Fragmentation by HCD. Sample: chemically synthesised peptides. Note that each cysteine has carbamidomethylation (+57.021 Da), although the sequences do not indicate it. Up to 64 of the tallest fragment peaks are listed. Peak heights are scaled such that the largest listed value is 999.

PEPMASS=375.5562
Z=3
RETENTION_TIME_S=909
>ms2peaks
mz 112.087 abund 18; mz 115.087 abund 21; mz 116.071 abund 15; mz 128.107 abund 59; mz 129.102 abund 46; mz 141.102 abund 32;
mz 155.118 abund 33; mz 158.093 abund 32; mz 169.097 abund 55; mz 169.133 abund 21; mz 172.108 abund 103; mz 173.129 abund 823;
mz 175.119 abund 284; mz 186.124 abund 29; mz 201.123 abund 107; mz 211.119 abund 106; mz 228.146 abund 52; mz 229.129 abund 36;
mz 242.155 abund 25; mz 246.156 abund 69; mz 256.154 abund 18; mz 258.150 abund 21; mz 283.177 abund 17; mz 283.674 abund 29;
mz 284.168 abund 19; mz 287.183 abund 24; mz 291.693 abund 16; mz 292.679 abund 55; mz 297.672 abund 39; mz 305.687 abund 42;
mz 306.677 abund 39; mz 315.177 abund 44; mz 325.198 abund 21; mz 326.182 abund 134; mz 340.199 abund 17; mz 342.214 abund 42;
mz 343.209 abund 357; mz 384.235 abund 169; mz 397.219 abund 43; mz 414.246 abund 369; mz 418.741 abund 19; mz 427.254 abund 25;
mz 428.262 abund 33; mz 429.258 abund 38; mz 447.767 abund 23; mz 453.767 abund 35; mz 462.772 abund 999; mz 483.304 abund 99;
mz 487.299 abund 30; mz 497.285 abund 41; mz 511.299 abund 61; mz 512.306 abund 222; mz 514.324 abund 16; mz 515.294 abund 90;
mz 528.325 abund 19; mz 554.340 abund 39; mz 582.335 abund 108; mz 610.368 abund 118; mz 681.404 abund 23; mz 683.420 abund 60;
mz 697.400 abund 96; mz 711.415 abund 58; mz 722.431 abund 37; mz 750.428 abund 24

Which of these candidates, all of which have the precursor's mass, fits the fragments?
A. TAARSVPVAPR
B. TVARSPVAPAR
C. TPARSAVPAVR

Final answer: B, TVARSPVAPAR. b and y ions with a match: 5 for A, 17 for B and 3 for C.

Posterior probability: 99%
Ion assignments: imm R-NH3 (112.087), int AP-CO (141.102), y1-NH3 (158.093), int AP (169.097), y3++ (172.108), a2 (173.129), y1 (175.119), b2 (201.123), y2-H2O (228.146), y2-NH3 (229.129), y2 (246.156), b5++ (258.150), b6-H2O++ (297.672), y6++ (305.687), b6++ (306.677), int ARS (315.177), y3-H2O (325.198), y3-NH3 (326.182), y7-H2O++ (340.199), y3 (343.209), y4-NH3 (397.219), y4 (414.246), y8-NH3++ (418.741), y8++ (427.254), b4 (428.262), y9-H2O++ (453.767), y9++ (462.772), a5 (487.299), b5-H2O (497.285), y10++ (512.306), b5 (515.294), y6 (610.368), a7 (683.420), y7 (697.400), b7 (711.415)